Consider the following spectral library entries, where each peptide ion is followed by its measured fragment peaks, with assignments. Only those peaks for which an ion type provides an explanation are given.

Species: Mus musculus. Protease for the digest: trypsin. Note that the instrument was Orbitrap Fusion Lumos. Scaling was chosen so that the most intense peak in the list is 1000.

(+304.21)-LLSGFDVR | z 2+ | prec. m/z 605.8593
m/z 112.087 intensidad 57 = imm(R-NH3), m/z 120.081 intensidad 851 = imm(F), m/z 158.092 intensidad 134 = y1-NH3, m/z 175.119 intensidad 766 = y1, m/z 257.160 intensidad 248 = y2-NH3, m/z 305.214 intensidad 814 = whole tag, m/z 372.187 intensidad 83 = y3-NH3, m/z 389.214 intensidad 61 = y3,
m/z 390.303 intensidad 223 = a1, m/z 418.298 intensidad 739 = b1, m/z 531.382 intensidad 361 = b2, m/z 618.414 intensidad 178 = b3, m/z 647.440 intensidad 48 = a4, m/z 675.435 intensidad 205 = b4, m/z 680.335 intensidad 88 = y6, m/z 793.419 intensidad 150 = y7,
m/z 794.508 intensidad 82 = a5, m/z 822.503 intensidad 97 = b5, m/z 937.530 intensidad 1000 = b6
Match confidence: 0.99

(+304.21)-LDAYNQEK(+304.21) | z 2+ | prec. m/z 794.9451
m/z 136.075 intensidad 74 = imm(Y), m/z 243.108 intensidad 33 = internal NQ, m/z 278.113 intensidad 40 = internal YN, m/z 305.214 intensidad 543 = whole tag, m/z 350.133 intensidad 45 = internal DAY, m/z 372.151 intensidad 34 = internal NQE, m/z 390.302 intensidad 267 = a1, m/z 418.297 intensidad 341 = b1,
m/z 451.319 intensidad 448 = y1, m/z 533.324 intensidad 1000 = b2, m/z 562.349 intensidad 45 = y2-H2O, m/z 576.366 intensidad 102 = a3, m/z 580.361 intensidad 203 = y2, m/z 604.361 intensidad 460 = b3, m/z 690.408 intensidad 40 = y3-H2O, m/z 691.392 intensidad 84 = y3-NH3,
m/z 708.419 intensidad 192 = y3, m/z 739.429 intensidad 207 = a4, m/z 767.423 intensidad 235 = b4, m/z 805.439 intensidad 53 = y4-NH3, m/z 822.461 intensidad 192 = y4, m/z 853.470 intensidad 52 = a5, m/z 881.466 intensidad 265 = b5, m/z 981.527 intensidad 41 = a6,
m/z 985.526 intensidad 105 = y5, m/z 1009.525 intensidad 146 = b6, m/z 1056.562 intensidad 140 = y6, m/z 1121.538 intensidad 32 = b7-NH3, m/z 1138.566 intensidad 141 = b7, m/z 1171.585 intensidad 75 = y7
Match confidence: 0.99

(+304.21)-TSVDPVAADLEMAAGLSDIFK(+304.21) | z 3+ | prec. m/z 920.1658
m/z 120.080 intensidad 57 = imm(F), m/z 143.081 intensidad 15 = internal AA, m/z 169.133 intensidad 47 = internal PV-CO, m/z 183.112 intensidad 13 = internal LS-H2O, m/z 187.071 intensidad 14 = internal AD, m/z 197.128 intensidad 41 = internal PV, m/z 200.102 intensidad 20 = internal AAG, m/z 201.123 intensidad 62 = internal LS,
m/z 203.084 intensidad 16 = internal MA, m/z 215.138 intensidad 13 = internal LE-CO, m/z 229.118 intensidad 57 = internal DL, m/z 243.133 intensidad 73 = internal LE, m/z 258.108 intensidad 121 = internal AAD, m/z 258.144 intensidad 14 = internal GLS, m/z 268.165 intensidad 60 = internal PVA, m/z 298.139 intensidad 17 = internal LSD-H2O,
m/z 300.155 intensidad 31 = internal ADL, m/z 305.214 intensidad 74 = whole tag, m/z 312.155 intensidad 15 = internal VDP, m/z 316.150 intensidad 17 = internal LSD, m/z 339.202 intensidad 19 = internal PVAA, m/z 358.161 intensidad 51 = internal DLE, m/z 371.192 intensidad 28 = internal AADL, m/z 373.170 intensidad 25 = internal GLSD,
m/z 383.192 intensidad 22 = internal DPVA, m/z 406.262 intensidad 49 = b1, m/z 429.197 intensidad 29 = internal ADLE, m/z 451.319 intensidad 366 = y1, m/z 454.229 intensidad 135 = internal PVAAD, m/z 493.293 intensidad 55 = b2, m/z 564.367 intensidad 29 = a3, m/z 574.351 intensidad 18 = b3-H2O,
m/z 592.362 intensidad 175 = b3, m/z 598.388 intensidad 374 = y2, m/z 689.377 intensidad 25 = b4-H2O, m/z 707.389 intensidad 1000 = b4, m/z 711.472 intensidad 115 = y3, m/z 804.441 intensidad 607 = b5, m/z 826.498 intensidad 88 = y4, m/z 875.514 intensidad 127 = a6,
m/z 903.509 intensidad 777 = b6, m/z 913.529 intensidad 191 = y5, m/z 974.546 intensidad 766 = b7, m/z 1026.613 intensidad 41 = y6, m/z 1045.583 intensidad 370 = b8, m/z 1083.635 intensidad 119 = y7, m/z 1154.672 intensidad 51 = y8, m/z 1160.610 intensidad 462 = b9,
m/z 1225.708 intensidad 18 = y9, m/z 1273.694 intensidad 117 = b10, m/z 1384.724 intensidad 15 = b11-H2O, m/z 1402.736 intensidad 124 = b11, m/z 1533.777 intensidad 14 = b12
Match confidence: 0.99

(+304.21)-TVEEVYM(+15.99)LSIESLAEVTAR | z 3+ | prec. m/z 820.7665
m/z 136.075 intensidad 520 = imm(Y), m/z 173.128 intensidad 80 = internal LS-CO, m/z 175.119 intensidad 139 = y1, m/z 183.112 intensidad 36 = internal LS-H2O, m/z 185.128 intensidad 40 = internal LA, m/z 201.086 intensidad 43 = internal AE, m/z 201.123 intensidad 76 = internal LS, m/z 246.155 intensidad 42 = y2,
m/z 259.092 intensidad 44 = internal EE, m/z 305.214 intensidad 134 = whole tag, m/z 311.105 intensidad 72 = internal YM(+15.99), m/z 347.203 intensidad 48 = y3, m/z 406.261 intensidad 96 = b1, m/z 446.271 intensidad 89 = y4, m/z 505.329 intensidad 137 = b2, m/z 575.313 intensidad 90 = y5,
m/z 634.372 intensidad 181 = b3, m/z 735.419 intensidad 53 = a4, m/z 759.434 intensidad 102 = y7, m/z 763.414 intensidad 798 = b4, m/z 834.488 intensidad 79 = a5, m/z 844.471 intensidad 51 = b5-H2O, m/z 846.465 intensidad 302 = y8, m/z 862.482 intensidad 1000 = b5,
m/z 957.498 intensidad 42 = y9-H2O, m/z 975.507 intensidad 492 = y9, m/z 997.550 intensidad 43 = a6, m/z 1007.539 intensidad 35 = b6-H2O, m/z 1025.545 intensidad 335 = b6, m/z 1088.592 intensidad 242 = y10, m/z 1108.584 intensidad 39 = b7-CH4SO, m/z 1172.579 intensidad 111 = b7,
m/z 1175.623 intensidad 365 = y11, m/z 1288.706 intensidad 176 = y12
Match confidence: 0.99